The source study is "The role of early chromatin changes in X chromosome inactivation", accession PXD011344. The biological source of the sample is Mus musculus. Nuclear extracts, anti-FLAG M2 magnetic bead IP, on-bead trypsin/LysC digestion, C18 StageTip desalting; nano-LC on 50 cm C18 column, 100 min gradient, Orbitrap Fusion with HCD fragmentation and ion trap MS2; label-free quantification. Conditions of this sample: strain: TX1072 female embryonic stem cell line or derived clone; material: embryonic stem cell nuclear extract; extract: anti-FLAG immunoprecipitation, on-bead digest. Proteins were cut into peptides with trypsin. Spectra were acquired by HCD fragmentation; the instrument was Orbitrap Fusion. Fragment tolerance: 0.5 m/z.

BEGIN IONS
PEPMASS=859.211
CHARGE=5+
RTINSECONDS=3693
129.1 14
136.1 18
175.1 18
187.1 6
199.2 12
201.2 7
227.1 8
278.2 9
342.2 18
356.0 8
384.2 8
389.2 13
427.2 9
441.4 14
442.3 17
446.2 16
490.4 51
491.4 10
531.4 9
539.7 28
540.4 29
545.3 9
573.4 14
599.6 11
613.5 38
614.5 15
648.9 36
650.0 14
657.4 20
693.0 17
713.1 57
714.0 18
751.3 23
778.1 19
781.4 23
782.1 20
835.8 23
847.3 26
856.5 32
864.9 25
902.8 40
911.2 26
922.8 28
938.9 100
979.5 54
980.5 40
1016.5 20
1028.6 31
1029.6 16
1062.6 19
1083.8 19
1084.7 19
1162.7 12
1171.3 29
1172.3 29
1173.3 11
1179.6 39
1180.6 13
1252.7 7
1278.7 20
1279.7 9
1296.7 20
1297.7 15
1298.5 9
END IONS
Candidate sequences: {"N[Deamidated]GLHRPVSTDFAQYNSYGDISGGVRDYQTLPDGHMPAVR": "80%"}
Ion assignments:
imm Y: 136.1
y1: 175.1
y7++: 384.2
y4: 442.3
y9++: 490.4
b10++: 539.7
y5: 573.4
b11++: 613.5
b12++: 648.9
b13++: 713.1
y22+++: 781.4
y23+++: 835.8
y25+++: 902.8
y9: 979.5
y9 13C: 980.5
y19++: 1028.6
b19++: 1062.6
b21++: 1162.7
y22++: 1171.3
y23++: 1252.7
b12: 1296.7
b12 13C: 1297.7